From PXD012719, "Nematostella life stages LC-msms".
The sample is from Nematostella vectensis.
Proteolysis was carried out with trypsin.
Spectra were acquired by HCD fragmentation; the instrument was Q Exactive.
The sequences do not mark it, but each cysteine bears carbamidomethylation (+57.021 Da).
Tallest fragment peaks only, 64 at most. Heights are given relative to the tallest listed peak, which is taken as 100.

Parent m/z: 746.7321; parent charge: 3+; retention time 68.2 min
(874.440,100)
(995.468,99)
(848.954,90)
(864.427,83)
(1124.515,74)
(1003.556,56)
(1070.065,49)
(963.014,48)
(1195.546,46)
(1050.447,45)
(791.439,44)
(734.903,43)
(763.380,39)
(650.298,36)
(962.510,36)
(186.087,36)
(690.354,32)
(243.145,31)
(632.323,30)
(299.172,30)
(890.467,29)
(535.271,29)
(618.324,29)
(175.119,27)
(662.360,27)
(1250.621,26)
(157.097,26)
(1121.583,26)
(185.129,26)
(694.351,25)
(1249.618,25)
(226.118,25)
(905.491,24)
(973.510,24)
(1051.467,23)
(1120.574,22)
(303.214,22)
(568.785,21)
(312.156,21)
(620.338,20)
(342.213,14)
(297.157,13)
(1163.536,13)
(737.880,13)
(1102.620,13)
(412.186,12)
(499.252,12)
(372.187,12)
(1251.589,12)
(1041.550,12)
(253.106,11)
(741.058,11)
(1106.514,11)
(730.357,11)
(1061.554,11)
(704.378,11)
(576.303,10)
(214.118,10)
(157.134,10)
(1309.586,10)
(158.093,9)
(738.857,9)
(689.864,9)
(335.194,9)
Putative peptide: VGGTNLDITQHVITVNGSEKR
Certainty: almost certain
Mods: none
Calculated mass: 2237.1764 Da
Error: -0.9 ppm
Bonds covered: 16 of 20
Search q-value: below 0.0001
Measured neutral mass: 2237.174 Da
Residues the ladder does not order: T9-Q10, T14-V15, G17-E19
Explained peaks:
(874.440,100) [unknown]
(995.468,99) [unknown]
(848.954,90) [y15 2+]
(864.427,83) [unknown]
(1124.515,74) [unknown]
(1003.556,56) [y9]
(1070.065,49) [y20 2+]
(963.014,48) [y17 2+ isotope]
(1195.546,46) [unknown]
(1050.447,45) [unknown]
(791.439,44) [y14 2+]
(734.903,43) [y13 2+]
(763.380,39) [unknown]
(650.298,36) [unknown]
(962.510,36) [y17 2+]
(186.087,36) [unknown]
(690.354,32) [y6]
(243.145,31) [unknown]
(632.323,30) [unknown]
(299.172,30) [unknown]
(890.467,29) [y8]
(535.271,29) [unknown]
(618.324,29) [b12 2+]
(175.119,27) [y1]
(662.360,27) [unknown]
(1250.621,26) [unknown]
(157.097,26) [b2]
(1121.583,26) [unknown]
(185.129,26) [unknown]
(694.351,25) [unknown]
(1249.618,25) [unknown]
(226.118,25) [unknown]
(905.491,24) [y16 2+]
(973.510,24) [unknown]
(1051.467,23) [unknown]
(1120.574,22) [unknown]
(303.214,22) [y2]
(568.785,21) [b11 2+]
(312.156,21) [unknown]
(620.338,20) [y11 2+]
(342.213,14) [unknown]
(297.157,13) [b4-H2O]
(1163.536,13) [unknown]
(737.880,13) [unknown]
(1102.620,13) [y10]
(412.186,12) [b5-NH3]
(499.252,12) [unknown]
(372.187,12) [int(TVNG)]
(1251.589,12) [unknown]
(1041.550,12) [y19 2+]
(253.106,11) [unknown]
(741.058,11) [precursor-NH3 3+]
(1106.514,11) [unknown]
(730.357,11) [unknown]
(1061.554,11) [y20-NH3 2+]
(704.378,11) [unknown]
(576.303,10) [y5]
(214.118,10) [b3]
(157.134,10) [unknown]
(1309.586,10) [unknown]
(158.093,9) [y1-NH3]
(738.857,9) [unknown]
(689.864,9) [unknown]
(335.194,9) [unknown]